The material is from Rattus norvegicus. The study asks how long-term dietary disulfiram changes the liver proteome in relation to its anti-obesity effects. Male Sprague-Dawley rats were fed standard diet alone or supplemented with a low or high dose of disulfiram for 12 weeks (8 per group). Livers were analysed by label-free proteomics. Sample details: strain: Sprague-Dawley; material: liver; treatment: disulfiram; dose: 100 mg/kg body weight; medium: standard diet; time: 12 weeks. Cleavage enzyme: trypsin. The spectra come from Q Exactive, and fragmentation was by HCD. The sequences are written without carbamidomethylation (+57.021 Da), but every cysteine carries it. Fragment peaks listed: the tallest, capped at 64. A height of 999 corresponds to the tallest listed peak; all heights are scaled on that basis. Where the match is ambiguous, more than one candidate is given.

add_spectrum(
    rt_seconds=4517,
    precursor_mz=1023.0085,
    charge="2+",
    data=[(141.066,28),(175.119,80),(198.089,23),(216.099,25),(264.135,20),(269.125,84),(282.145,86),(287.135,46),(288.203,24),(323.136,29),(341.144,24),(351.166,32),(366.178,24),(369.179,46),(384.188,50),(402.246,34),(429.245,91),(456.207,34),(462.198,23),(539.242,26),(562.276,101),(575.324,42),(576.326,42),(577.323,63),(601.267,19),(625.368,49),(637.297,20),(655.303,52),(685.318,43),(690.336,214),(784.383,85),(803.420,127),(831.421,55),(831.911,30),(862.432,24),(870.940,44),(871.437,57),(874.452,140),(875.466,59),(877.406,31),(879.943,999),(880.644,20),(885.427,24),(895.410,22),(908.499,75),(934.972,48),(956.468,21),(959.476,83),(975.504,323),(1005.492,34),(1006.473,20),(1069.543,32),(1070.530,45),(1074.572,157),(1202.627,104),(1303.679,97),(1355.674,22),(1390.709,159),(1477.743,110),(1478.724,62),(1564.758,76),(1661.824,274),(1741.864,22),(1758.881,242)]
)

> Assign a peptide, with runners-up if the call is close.
ASQPPSSSTQVTAIQCNIR (almost certain)

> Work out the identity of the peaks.
y16++ 879.943 | y8+ 975.504 | y15+ 1661.824 | y16+ 1758.881 | y5+ 690.336 | y12+ 1390.709 | y9+ 1074.572 | y7+ 874.452 | y6+ 803.420 | y13+ 1477.743 | y10+ 1202.627 | y4+ 562.276 | y11+ 1303.679 | internal-PPS 282.145 | b3-H2O+ 269.125 | y1+ 175.119 | y16-NH3++ 871.437 | y15++ 831.421 | b7+ 655.303 | b4+ 384.188 | y17-H2O++ 934.972 | b3+ 287.135 | internal-PPSS 369.179 | y16-H2O++ 870.940 | internal-PPSSS 456.207 | y3+ 402.246 | b2-H2O+ 141.066 | internal-SQ 216.099 | b4-H2O+ 366.178 | y2+ 288.203 | internal-SQ-H2O 198.089 | b14+ 1355.674 | y16-NH3+ 1741.864 | internal-PPS-H2O 264.135 | b7-H2O+ 637.297

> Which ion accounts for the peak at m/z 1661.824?
The ion y15+ gives the peak at m/z 1661.824; it corresponds to the last 15 residues (PSSSTQVTAIQCNIR), charge 1+.